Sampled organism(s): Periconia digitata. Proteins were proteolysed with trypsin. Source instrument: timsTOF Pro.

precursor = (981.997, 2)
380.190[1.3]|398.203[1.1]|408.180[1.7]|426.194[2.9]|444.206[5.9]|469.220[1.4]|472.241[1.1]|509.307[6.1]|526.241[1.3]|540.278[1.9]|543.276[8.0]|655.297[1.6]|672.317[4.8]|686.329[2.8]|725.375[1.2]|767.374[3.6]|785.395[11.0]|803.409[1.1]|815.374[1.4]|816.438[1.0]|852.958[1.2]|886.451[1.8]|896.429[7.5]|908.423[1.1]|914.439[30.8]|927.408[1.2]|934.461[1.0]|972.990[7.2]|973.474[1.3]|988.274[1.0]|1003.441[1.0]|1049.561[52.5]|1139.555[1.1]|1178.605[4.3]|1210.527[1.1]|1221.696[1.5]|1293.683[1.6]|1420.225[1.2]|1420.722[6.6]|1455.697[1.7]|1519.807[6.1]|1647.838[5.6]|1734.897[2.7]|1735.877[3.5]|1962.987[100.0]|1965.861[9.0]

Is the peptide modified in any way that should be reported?
No, nothing to report.

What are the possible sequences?
* EVSQVELEPGAVDTPPPAK: firm, 99%

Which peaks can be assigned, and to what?
426.194 b(4)-H2O; 444.206 b(4); 509.307 y(5); 526.241 b(5)-NH3; 543.276 b(5); 655.297 b(6)-NH3; 672.317 b(6); 725.375 y(7); 785.395 b(7); 886.451 a(8); 896.429 b(8)-H2O; 914.439 b(8); 972.990 precursor-H2O²⁺; 973.474 precursor-NH3²⁺; 1049.561 y(11); 1139.555 b(11); 1178.605 y(12); 1420.722 y(14); 1519.807 y(15); 1647.838 y(16); 1734.897 y(17); 1962.987 precursor

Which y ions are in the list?
y5, y7, y11, y12, y14, y15, y16 and y17.

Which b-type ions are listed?
b4, b5, b6, b7, b8 and b11.

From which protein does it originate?
UspA domain-containing protein (PDIGIT_LOCUS13176, A0A9W4XQ02), residues 503 to 521.